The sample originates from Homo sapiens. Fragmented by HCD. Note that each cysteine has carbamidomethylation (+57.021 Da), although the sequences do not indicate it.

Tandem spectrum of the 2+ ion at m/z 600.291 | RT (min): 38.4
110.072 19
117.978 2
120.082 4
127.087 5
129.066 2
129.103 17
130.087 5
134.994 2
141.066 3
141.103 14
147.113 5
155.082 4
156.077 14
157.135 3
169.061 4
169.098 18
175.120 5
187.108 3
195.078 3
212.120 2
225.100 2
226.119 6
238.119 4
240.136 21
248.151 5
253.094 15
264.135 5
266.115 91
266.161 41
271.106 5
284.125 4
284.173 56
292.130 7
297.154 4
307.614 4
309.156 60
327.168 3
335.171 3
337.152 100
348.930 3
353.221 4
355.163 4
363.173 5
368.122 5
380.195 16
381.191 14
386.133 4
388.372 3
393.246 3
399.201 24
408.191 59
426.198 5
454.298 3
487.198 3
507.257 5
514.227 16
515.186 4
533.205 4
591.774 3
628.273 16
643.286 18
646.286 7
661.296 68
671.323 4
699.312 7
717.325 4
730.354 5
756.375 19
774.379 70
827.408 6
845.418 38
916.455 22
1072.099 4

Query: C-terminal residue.
Lysine (K).

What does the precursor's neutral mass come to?
1198.567 Da, found by subtracting 1.00728 from the m/z and multiplying the difference by 2.

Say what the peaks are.
y1 +K (147.11) | y2 +H (284.17) | y3 +D (399.20) | y4 +D (514.23) | y5 +F (661.30) | y6 +L (774.38) | y7 +A (845.42) | y8 +A (916.46) | y9++ +P (507.26) | b3 +Q(+0.98)GP (284.13) | b4 +A (355.16) | b5 +A (426.20) | y1-H2O (129.10) | y1-NH3 (130.09) | y2-H2O (266.16) | y3-H2O (381.19) | y5-H2O (643.29) | y6-H2O (756.38) | y7-H2O (827.41) | b2-H2O (169.06) | b3-H2O (266.12) | b4-H2O (337.15) | b5-H2O (408.19) | a4 (327.17) | precursor-NH3++ (591.77) | internal-GP-CO (127.09) | internal-PA-CO (141.10) | internal-GP (155.08) | internal-PA (169.10) | internal-DH-CO (225.10) | internal-GPA (226.12) | internal-PAA (240.14) | internal-DH (253.09) | internal-GPAA (297.15) | internal-PAAL (353.22) | internal-DDH (368.12) | internal-FDDH (515.19) | imm. H (110.07) | imm. F (120.08)

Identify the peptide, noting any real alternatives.
#1 Q(+0.98)GPAALFDDHK (99%)

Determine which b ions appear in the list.
b3, b4 and b5.

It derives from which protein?
Protein-arginine deiminase type-3 (PADI3, Q9ULW8), residues 188 to 198.

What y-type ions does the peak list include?
y1, y2, y3, y4, y5, y6, y7, y8 and y9.